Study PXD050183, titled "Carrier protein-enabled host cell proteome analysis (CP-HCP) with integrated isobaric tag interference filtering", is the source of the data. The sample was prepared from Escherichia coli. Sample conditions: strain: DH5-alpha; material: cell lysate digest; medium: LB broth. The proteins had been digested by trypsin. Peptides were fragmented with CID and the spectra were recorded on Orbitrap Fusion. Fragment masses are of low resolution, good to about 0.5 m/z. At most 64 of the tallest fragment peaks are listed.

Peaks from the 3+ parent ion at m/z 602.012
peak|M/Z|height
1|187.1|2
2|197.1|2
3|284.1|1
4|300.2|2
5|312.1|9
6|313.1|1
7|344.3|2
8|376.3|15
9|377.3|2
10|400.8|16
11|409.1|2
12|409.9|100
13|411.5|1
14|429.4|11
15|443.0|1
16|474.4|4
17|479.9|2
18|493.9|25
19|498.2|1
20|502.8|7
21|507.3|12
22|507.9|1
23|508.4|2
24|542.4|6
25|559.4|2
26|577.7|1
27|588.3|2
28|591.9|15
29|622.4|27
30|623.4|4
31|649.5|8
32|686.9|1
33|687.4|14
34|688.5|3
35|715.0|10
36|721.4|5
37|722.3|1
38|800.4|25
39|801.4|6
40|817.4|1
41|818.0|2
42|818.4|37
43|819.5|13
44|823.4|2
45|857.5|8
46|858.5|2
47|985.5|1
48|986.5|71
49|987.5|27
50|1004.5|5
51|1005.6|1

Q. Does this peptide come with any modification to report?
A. Yes, this peptide has a TMT 6/10/11-plex tag on the N-terminus and a TMT 6/10/11-plex tag on K12.

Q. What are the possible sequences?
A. (+229.16)-IMNVLGEPVDMK(+229.16)
Confidence: 99%

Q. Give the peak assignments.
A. y1+ (376.3) | y2+ (507.3) | y3+ (622.4) | y3++ (312.1) | y4+ (721.4) | y5+ (818.4) | y5++ (409.9) | y7+ (1004.5) | y7++ (502.8) | b4+ (687.4) | b4++ (344.3) | b5+ (800.4) | b6+ (857.5) | b6++ (429.4) | b7+ (986.5) | b8++ (542.4) | b9++ (591.9) | b10++ (649.5) | b11++ (715.0) | b5++ or y5-H2O++ (400.8) | b7++ or y7-H2O++ (493.9) | y1+ 13C (377.3) | y3+ 13C (623.4) | b4+ 13C (688.5) | y4+ 13C (722.3) | y5+ 13C (819.5) | b6+ 13C (858.5) | b7+ 13C (987.5) | y7+ 13C (1005.6)

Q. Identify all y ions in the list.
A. y1, y2, y3, y4, y5 and y7.

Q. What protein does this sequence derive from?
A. ATP synthase subunit beta (atpD, P0ABB6), residues 88 to 99.